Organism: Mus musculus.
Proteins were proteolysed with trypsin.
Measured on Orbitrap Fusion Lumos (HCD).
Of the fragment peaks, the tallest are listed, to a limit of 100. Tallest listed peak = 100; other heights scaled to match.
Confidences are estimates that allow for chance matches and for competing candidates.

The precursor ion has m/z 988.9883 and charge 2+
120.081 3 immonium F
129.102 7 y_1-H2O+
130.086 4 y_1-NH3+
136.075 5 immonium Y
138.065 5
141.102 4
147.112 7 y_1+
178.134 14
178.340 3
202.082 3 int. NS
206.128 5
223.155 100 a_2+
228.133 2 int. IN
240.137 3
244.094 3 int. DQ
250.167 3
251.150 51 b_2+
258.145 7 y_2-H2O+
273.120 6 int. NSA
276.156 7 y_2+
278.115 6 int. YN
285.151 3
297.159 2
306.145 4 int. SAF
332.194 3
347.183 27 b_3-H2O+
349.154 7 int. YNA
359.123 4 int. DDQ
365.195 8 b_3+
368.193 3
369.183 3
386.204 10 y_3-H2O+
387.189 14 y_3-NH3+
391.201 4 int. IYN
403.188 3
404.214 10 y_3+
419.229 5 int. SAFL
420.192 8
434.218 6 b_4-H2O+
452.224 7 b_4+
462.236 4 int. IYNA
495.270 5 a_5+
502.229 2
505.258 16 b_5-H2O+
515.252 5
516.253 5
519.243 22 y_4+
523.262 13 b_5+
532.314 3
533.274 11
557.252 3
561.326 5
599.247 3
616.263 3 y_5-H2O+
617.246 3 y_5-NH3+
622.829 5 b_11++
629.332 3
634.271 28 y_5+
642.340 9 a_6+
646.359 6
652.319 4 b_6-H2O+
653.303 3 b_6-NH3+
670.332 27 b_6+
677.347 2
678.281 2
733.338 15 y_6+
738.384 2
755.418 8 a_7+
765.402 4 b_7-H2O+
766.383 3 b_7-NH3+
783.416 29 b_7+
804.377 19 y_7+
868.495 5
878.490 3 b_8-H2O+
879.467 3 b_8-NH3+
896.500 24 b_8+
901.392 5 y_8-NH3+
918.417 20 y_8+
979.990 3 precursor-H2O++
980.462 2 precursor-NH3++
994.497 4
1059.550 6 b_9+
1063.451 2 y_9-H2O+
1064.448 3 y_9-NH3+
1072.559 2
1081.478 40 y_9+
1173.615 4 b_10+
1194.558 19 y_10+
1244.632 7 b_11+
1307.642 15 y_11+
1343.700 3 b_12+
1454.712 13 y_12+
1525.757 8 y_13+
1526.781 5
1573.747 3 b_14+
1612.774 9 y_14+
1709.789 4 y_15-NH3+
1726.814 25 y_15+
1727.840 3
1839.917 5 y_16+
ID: HINSAFLIYNAVDDQEK (secure, 99%)
Modified residues: none; Elemental formula: C88H133N23O29; Calculated mass: 1975.9640 Da; Cleavages seen: 16 of 16; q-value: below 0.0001; Protein match: Acetyl-coenzyme A thioesterase (Acot12, Q9DBK0); Location: 281-297